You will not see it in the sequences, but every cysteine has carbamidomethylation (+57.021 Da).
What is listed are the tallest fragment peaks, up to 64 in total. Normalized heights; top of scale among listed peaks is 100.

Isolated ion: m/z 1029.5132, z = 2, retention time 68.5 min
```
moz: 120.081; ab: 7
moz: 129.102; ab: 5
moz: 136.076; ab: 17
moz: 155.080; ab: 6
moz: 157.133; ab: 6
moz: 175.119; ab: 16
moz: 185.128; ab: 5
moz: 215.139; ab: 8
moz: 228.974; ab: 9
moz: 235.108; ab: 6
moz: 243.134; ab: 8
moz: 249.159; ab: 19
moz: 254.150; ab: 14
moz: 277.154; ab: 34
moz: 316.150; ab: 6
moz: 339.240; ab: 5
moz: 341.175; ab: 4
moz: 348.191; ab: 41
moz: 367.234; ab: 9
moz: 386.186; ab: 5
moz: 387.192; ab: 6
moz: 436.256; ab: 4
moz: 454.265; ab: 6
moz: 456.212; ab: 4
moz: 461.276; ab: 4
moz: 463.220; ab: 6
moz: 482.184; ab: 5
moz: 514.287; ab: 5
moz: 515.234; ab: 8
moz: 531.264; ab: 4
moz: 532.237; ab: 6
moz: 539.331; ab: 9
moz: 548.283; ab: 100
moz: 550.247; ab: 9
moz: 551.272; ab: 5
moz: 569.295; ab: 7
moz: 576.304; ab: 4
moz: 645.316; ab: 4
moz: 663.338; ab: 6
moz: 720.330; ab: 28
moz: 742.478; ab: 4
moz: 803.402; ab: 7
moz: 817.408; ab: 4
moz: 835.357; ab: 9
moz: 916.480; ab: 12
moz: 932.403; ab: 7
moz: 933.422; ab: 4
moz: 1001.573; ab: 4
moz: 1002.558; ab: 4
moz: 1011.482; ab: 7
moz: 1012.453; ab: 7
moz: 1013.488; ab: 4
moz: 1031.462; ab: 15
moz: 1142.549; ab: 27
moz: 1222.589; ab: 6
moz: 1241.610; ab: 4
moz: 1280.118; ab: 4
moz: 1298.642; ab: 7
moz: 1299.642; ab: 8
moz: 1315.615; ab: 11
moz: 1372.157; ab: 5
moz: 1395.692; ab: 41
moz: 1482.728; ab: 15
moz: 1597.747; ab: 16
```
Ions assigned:
m/z 175.119: y1 +R
m/z 548.283: y4 +PFE
m/z 720.330: y6 +GD
m/z 835.357: y7 +D
m/z 932.403: y8 +P
m/z 515.234: y9²⁺ +P
m/z 1142.549: y10 +I
m/z 1241.610: y11 +V
m/z 1298.642: y12 +G
m/z 1482.728: y14 +SP
m/z 1597.747: y15 +D
m/z 277.154: b2 +IY
m/z 348.191: b3 +A
m/z 461.276: b4 +I
m/z 576.304: b5 +D
m/z 663.338: b6 +S
m/z 817.408: b8 +PG
m/z 916.480: b9 +V
m/z 645.316: b6-H2O
m/z 249.159: a2
m/z 155.080: int. PG
m/z 157.133: int. AI-CO
m/z 185.128: int. AI
m/z 235.108: int. YA
m/z 254.150: int. PGV
m/z 316.150: int. IDS
m/z 367.234: int. PGVI
m/z 463.220: int. YAID
m/z 482.184: int. PPDGD
m/z 120.081: imm. F
m/z 136.076: imm. Y
m/z 1299.642: y12 M+1
Ranked matches:
1) IYAIDSPGVIPPDGDPFER | 0.99
PTMs: none | Chemical formula: C94H140N22O30 | Theoretical neutral mass: 2057.0106 Da | Precursor error: +0.6 ppm | Intensity explained: 66% | Order not shown by the fragments: I1-Y2, G14-D15, P16-E18

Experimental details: Digested with trypsin. Measured on Orbitrap Exploris 480 (HCD).